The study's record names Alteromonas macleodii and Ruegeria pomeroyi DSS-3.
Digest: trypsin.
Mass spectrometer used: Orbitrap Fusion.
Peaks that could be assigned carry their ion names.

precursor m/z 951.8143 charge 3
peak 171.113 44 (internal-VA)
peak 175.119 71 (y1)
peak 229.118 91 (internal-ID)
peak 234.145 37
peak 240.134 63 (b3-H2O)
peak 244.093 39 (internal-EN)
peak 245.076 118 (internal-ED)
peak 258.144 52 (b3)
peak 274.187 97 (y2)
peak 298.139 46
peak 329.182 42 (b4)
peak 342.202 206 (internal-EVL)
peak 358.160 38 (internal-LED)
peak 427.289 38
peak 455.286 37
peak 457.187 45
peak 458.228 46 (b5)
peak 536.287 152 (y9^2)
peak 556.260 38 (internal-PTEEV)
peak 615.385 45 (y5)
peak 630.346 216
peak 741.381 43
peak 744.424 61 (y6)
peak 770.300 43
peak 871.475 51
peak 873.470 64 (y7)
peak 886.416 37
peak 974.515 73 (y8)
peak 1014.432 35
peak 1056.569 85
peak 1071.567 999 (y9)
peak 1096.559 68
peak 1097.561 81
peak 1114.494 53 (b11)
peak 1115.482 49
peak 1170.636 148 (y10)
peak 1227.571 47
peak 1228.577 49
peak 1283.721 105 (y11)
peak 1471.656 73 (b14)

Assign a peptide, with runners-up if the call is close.
ASVAENGLEDQIDEVLVPTEEVIEVR
Probability: 0.99
Next best: -

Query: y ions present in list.
y1, y2, y5, y6, y7, y8, y9, y10 and y11.

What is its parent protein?
Transcription termination/antitermination protein NusG (nusG, Q5LMP7, Ruegeria pomeroyi), residues 24 to 49.